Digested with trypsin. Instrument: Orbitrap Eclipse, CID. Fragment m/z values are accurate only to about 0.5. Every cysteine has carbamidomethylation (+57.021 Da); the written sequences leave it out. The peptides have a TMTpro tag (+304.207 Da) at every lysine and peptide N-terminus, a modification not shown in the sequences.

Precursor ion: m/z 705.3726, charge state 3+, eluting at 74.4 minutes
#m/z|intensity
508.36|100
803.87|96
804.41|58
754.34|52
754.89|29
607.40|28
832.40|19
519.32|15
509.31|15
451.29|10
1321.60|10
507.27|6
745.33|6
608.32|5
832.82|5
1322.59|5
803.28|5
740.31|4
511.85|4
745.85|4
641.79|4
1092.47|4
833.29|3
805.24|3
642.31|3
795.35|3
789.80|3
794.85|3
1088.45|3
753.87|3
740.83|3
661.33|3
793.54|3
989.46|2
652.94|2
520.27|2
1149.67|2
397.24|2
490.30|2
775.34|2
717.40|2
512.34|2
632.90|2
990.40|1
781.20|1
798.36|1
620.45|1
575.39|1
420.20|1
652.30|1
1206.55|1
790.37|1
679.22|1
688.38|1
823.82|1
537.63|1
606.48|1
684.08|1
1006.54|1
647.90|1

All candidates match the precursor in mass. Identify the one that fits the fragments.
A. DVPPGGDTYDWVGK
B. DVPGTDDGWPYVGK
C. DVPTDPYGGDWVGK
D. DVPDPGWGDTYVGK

C = DVPTDPYGGDWVGK.

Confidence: firm
Marked peaks:
508.36  y2+
803.87  b12++
754.34  b11++
607.40  y3+
832.40  b5+ or b13++
519.32  b2+
509.31  y2+ iso1
451.29  y1+
1321.60  b10+
745.33  b11-H2O++
608.32  y3+ iso1
1322.59  b10+ iso1
511.85  y7++
641.79  y9++
1092.47  b7+
794.85  b12-H2O++
740.83  y11-H2O++
661.33  b10++
793.54  y4+
520.27  b2+ iso1
1149.67  b8+
397.24  y4++
717.40  b4+
1206.55  b9+